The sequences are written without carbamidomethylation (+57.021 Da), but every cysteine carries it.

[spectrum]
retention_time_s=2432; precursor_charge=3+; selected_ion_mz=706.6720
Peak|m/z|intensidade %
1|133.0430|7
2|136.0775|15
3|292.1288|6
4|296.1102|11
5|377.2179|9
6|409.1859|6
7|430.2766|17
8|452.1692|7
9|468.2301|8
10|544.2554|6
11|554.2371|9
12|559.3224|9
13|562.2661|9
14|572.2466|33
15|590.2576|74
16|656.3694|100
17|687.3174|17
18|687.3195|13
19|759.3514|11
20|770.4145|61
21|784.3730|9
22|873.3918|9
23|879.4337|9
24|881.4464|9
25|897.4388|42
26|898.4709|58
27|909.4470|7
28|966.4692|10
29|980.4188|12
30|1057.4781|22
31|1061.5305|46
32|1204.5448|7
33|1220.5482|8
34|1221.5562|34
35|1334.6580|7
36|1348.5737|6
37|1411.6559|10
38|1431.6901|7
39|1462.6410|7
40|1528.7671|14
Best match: HTTSYPPLCYQNPEAALR
Conf.: 99%
Not ruled out: -
Formula: C93H140N26O29S; Error: -2.8 ppm; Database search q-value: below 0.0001; Precursor neutral mass: 2116.994 Da; Order not fixed by the main ion series: H1-Y5, A15-R18
What each peak is:
  430.28 y4
  559.32 y5
  656.37 y6
  770.41 y7
  898.47 y8
  1061.53 y9
  1221.56 y10
  1334.66 y11
  1431.69 y12
  1528.77 y13
  590.26 b5
  687.32 b6
  784.37 b7
  897.44 b8
  1057.48 b9
  1220.55 b10
  1348.57 b11
  1462.64 b12
  881.45 y8-NH3
  1204.54 y10-NH3
  409.19 b4-H2O
  572.25 b5-H2O
  879.43 b8-H2O
  292.13 YQ internal
  468.23 PPLC internal
  759.35 PPLCYQ internal
  133.04 C(cam) immonium
  136.08 Y immonium

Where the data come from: Digestion was done with trypsin.